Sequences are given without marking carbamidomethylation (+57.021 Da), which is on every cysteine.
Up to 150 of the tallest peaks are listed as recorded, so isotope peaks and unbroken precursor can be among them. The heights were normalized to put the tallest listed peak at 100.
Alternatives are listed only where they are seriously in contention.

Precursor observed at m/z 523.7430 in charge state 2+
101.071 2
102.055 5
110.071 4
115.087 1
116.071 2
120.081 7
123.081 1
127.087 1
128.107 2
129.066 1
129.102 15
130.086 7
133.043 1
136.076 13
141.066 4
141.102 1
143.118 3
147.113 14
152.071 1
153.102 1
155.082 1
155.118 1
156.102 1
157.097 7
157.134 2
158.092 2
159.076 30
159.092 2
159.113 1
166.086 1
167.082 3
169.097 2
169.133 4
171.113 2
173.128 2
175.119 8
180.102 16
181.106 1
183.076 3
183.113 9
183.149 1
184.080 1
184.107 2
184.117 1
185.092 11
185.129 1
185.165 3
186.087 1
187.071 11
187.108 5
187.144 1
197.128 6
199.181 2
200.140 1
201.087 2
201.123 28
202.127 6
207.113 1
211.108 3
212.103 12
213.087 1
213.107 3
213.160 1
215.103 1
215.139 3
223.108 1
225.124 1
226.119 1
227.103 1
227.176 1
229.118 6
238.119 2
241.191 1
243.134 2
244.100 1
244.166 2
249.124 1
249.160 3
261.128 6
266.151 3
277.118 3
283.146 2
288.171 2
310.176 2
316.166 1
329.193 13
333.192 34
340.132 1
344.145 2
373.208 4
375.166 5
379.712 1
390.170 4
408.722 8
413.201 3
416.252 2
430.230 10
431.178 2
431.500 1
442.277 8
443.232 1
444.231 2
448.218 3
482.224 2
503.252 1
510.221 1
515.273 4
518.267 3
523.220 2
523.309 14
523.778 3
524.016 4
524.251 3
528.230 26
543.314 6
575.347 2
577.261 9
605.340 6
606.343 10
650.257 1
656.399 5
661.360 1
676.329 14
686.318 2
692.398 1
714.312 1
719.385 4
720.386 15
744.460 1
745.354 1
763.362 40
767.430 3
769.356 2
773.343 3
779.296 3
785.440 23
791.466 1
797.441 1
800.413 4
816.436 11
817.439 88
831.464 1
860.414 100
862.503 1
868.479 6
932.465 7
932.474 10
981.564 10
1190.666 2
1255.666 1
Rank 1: DAPSVEDWK
Assignment confidence: very strong
Mods: none
Calculated monoisotopic mass: 1045.4716 Da
Precursor mass error: -0.2 ppm
Share of listed intensity explained: 36%
Bonds covered: 7 of 8
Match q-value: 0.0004
Order not fixed by the main ion series: D1-A2
Assigned peaks: 147.11: y1, 333.19: y2, 448.22: y3, 577.26: y4, 676.33: y5, 763.36: y6, 860.41: y7, 187.07: b2, 129.10: y1-H2O, 130.09: y1-NH3, 316.17: y2-NH3, 745.35: y6-H2O, 159.08: a2, 344.15: internal-VED, 413.20: internal-PSVE, 431.18: internal-SVED, 528.23: internal-PSVED, 714.31: internal-PSVEDW, 102.06: immonium E, 159.09: immonium W

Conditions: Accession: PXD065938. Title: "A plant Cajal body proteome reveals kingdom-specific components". Organism(s): Nicotiana benthamiana. Sample details: material: leaf nuclear fractions and isolated Cajal bodies; extract: fluorescence-activated sorted nuclei and particles, crosslink reversed; method: label-free, Orbitrap Exploris 480, top20 HCD; pooled peak list. For digestion, trypsin was used. Fragment peaks have been charge-reduced to 1+ wherever their charge could be determined.